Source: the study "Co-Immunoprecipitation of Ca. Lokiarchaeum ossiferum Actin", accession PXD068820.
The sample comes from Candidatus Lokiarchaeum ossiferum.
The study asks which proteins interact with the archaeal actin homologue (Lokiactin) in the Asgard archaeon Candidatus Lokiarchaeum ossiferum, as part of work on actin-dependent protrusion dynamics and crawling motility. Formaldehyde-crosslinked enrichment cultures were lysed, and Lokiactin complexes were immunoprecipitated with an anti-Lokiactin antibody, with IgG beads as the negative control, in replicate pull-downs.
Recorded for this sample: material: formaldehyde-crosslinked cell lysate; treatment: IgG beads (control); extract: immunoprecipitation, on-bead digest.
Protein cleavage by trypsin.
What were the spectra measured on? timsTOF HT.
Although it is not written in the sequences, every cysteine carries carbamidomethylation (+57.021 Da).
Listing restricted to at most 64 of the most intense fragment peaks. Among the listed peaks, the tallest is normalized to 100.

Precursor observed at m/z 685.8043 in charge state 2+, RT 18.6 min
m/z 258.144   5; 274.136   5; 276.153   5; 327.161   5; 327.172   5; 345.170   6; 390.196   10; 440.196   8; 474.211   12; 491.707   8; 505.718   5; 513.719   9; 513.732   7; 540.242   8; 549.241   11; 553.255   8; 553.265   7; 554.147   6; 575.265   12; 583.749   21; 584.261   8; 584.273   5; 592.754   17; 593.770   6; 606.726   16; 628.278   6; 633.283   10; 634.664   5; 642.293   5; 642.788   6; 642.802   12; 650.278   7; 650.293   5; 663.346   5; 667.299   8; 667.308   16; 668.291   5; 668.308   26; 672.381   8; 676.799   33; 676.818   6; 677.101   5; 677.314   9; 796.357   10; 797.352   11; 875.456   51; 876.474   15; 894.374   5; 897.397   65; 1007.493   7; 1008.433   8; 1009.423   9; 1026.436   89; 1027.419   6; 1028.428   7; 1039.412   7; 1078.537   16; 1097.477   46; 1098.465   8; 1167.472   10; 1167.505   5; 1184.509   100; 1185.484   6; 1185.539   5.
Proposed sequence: SVSAETENYNEK 0.99
Elemental formula: C56H87N15O25
Calculated mass: 1369.5998 Da
Intensity explained: 62%
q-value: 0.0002
Protein match: Small ribosomal subunit protein uS2 (rps2, A0ABY6I038)
Order not fixed by the main ion series: E11-K12
Annotated peaks: 276.153 = y2, 390.196 = y3, 553.265 = y4, 667.308 = y5, 796.357 = y6, 897.397 = y7, 1026.436 = y8, 513.719 = y8++, 1097.477 = y9, 549.241 = y9++, 1184.509 = y10, 592.754 = y10++, 642.293 = y11++, 274.136 = b3, 345.170 = b4, 474.211 = b5, 575.265 = b6, 258.144 = y2-H2O, 650.278 = y5-NH3, 440.196 = y7-H2O++, 1008.433 = y8-H2O, 1009.423 = y8-NH3, 540.242 = y9-H2O++, 1167.472 = y10-NH3, 583.749 = y10-H2O++, 633.283 = y11-H2O++, 327.161 = b4-H2O, 676.799 = precursor-H2O++